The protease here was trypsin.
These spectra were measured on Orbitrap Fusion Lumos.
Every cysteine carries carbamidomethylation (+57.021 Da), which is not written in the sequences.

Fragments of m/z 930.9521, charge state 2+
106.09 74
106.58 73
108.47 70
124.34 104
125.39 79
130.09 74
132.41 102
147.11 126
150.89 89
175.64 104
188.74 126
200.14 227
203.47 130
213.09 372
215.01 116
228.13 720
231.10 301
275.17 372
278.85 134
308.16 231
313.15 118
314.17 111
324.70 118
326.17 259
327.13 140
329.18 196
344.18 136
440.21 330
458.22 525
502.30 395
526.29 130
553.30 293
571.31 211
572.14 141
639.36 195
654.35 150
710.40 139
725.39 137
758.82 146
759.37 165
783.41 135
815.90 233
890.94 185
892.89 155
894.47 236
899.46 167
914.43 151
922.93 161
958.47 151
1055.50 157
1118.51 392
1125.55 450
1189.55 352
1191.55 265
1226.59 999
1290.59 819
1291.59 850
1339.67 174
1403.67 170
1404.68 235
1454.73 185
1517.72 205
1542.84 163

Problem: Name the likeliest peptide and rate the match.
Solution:
1) ETINITACTM(ox)AHNLGAK	almost certain

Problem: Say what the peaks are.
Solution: 130.09 y1-NH3, 147.11 y1, 200.14 y2-H2O, 213.09 b2-H2O, 228.13 IN internal, 231.10 b2, 275.17 y3, 326.17 b3-H2O, 329.18 TIN internal, 344.18 b3, 440.21 b4-H2O, 458.22 b4, 502.30 y5, 553.30 b5-H2O, 571.31 b5, 639.36 y6, 654.35 b6-H2O, 710.40 y7, 725.39 b7-H2O, 759.37 y14++, 815.90 y15++, 894.47 y9-CH4SO, 958.47 y9, 1118.51 y10, 1125.55 y11-CH4SO, 1189.55 y11, 1226.59 y12-CH4SO, 1290.59 y12, 1291.59 y12 M+1, 1339.67 y13-CH4SO, 1403.67 y13, 1404.68 y13 M+1, 1517.72 y14

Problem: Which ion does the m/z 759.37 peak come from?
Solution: The identity of the m/z 759.37 peak is y14++: the last 14 residues (NITACTMAHNLGAK), charge 2+.

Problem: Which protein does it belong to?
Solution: Trk system potassium uptake protein TrkA (CTM62_06495, A0A1P8JIA8), residues 76 to 92 (shared; other genes: 10).

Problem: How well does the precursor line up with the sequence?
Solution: That is an error of +1.4 ppm, since the calculated m/z is 930.9508.

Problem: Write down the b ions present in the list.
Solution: b2, b3, b4 and b5.